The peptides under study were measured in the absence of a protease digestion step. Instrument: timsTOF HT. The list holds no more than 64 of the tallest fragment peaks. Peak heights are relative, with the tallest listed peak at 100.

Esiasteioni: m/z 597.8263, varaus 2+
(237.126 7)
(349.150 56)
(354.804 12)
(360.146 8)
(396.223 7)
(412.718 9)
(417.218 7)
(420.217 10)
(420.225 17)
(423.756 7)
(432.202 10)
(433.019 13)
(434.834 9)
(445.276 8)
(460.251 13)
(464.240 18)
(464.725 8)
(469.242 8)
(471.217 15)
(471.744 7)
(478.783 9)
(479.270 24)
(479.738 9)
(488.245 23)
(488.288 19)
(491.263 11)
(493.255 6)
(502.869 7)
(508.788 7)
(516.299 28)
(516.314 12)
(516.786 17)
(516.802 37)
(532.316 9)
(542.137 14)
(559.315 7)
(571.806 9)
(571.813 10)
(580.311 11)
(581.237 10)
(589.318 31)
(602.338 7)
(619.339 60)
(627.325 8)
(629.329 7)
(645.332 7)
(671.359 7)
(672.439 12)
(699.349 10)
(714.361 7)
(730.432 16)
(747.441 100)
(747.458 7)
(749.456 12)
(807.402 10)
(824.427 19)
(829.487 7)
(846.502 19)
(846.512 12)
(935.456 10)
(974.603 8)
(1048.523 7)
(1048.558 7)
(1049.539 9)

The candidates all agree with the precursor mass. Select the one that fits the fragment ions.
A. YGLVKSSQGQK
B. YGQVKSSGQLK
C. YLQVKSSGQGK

B, which is YGQVKSSGQLK. Matches among the b and y ions: 3 for A, 11 for B and 2 for C.

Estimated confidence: almost certain, 99%
Interpreted peaks:
- y7, 747.44
- y6, 619.34
- b3, 349.15
- parent-NH3++, 589.32
- y10++, 516.30
- y9-NH3++, 479.27
- y8, 846.50
- b9, 935.46
- b8, 807.40
- y5, 532.32
- y9-H2O++, 478.78
- y4, 445.28
- y8++, 423.76
- y8-NH3, 829.49
- b6-H2O, 645.33
- b10, 1048.56